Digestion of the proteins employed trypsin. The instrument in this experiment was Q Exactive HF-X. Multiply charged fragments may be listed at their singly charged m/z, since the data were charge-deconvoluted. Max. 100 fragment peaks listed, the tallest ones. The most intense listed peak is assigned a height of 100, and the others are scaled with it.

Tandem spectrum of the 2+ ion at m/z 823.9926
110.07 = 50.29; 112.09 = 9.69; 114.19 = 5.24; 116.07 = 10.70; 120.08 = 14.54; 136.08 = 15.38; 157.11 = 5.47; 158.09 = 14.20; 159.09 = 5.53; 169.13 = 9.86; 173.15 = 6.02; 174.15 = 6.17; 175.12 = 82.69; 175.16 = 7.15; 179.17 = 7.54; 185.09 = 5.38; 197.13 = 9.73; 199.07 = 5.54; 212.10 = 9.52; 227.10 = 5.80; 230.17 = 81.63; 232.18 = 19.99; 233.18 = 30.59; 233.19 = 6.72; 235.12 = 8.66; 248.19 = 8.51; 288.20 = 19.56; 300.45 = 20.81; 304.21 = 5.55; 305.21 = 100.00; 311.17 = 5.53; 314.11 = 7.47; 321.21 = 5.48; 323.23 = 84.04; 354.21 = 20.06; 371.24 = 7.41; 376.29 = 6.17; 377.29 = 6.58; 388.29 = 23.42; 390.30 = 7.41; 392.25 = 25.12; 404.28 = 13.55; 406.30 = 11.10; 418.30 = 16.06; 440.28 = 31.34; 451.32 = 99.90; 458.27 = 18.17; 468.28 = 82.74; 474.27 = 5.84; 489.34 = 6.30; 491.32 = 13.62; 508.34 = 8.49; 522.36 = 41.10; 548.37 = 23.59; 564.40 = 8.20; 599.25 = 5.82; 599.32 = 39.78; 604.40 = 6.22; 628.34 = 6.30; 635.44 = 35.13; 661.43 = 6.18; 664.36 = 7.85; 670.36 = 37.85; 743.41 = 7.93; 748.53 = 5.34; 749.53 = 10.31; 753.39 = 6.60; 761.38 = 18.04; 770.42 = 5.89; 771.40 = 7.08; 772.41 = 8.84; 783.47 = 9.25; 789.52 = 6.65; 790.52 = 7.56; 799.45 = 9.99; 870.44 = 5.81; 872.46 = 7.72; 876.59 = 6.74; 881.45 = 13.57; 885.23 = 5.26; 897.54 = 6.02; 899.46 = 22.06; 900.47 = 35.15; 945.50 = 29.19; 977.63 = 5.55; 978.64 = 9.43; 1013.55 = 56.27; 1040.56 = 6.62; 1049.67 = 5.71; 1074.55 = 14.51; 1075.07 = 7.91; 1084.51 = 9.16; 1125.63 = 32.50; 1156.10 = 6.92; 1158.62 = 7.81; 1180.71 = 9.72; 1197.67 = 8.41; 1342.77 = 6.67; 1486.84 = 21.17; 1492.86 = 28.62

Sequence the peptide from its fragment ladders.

From precursor m/z 823.9926 and charge 2+, the neutral mass comes to 1645.971 Da.

y series, read from the C-terminus, beginning at water plus a proton (19.018):
y1 451.32: +432.30 = K(+304.21)
y2 522.36: +71.04 = A
y3 635.44: +113.08 = L/I
y4 748.53: +113.09 = L/I
y5 876.59: +128.06 = Q
y6 977.63: +101.04 = T
From the end of the y ladder to the whole peptide (MH+): 669.35 = a stretch of undetermined residues

From a start of one proton (1.007), the b ions read from the N-terminal end:
b1 468.28: +467.27 = Y with the terminal +304.21
b2 599.32: +131.04 = M
b3 670.36: +71.04 = A
b4 771.40: +101.04 = T
b5 899.46: +128.06 = Q
b7 1125.63: +226.17 = perhaps L/I + L/I
From the end of the b ladder to the whole peptide (MH+, less water): 503.34 = maybe A + K(+304.21); order not shown

Answer: the peptide is [TMTpro]-YMATQLLAK[TMTpro], with calculated mass 1645.972 Da. The steps do not tell L from I, so the letters chosen there are not shown by the ladders.

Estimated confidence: high, 99%
Annotation: {"136.08": "immonium Y", "305.21": "intact tag", "440.28": "a1", "451.32": "y1", "468.28": "b1", "522.36": "y2", "599.32": "b2", "635.44": "y3", "670.36": "b3", "743.41": "a4", "748.53": "y4", "753.39": "b4-H2O", "771.40": "b4", "876.59": "y5", "881.45": "b5-H2O", "899.46": "b5", "977.63": "y6", "1125.63": "b7"}